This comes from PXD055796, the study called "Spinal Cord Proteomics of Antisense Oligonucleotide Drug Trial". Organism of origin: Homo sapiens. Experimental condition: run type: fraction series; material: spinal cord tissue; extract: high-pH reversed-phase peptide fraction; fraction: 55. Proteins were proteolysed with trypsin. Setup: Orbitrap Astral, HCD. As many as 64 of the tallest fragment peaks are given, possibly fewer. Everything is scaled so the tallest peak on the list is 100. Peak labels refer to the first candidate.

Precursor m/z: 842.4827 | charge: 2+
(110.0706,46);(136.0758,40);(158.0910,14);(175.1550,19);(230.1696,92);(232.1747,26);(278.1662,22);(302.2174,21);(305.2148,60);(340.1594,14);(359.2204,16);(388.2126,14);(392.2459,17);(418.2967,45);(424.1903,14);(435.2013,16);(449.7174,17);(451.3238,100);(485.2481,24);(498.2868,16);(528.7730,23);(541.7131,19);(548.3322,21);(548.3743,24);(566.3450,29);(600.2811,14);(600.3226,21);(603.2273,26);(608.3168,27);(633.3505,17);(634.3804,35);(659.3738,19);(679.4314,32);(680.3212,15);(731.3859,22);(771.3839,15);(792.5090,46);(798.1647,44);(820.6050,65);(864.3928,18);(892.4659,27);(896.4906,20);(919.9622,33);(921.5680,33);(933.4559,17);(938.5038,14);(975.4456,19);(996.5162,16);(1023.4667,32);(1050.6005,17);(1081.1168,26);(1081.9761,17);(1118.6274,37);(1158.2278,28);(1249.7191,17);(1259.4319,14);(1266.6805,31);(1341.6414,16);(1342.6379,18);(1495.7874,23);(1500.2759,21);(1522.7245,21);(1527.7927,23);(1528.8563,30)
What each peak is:
mz,ion
305.2148,cleaved tag
418.2967,b1
451.3238,y1
548.3322,y2-18
566.3450,y2
634.3804,b3
679.4314,y3
792.5090,y4
892.4659,b5
921.5680,y5
1050.6005,y6
1118.6274,b7
1266.6805,y8
Best hit: (tmtpro)-LSEEELLDK(tmtpro) 99%
Mods: a TMTpro tag on the N-terminus and a TMTpro tag on K9
Elemental formula: C62[13C]14H128N12[15N]4O25
Calculated mass: 1682.9588 Da
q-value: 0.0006
Taxon: Homo sapiens
Observed mass: 1682.951 Da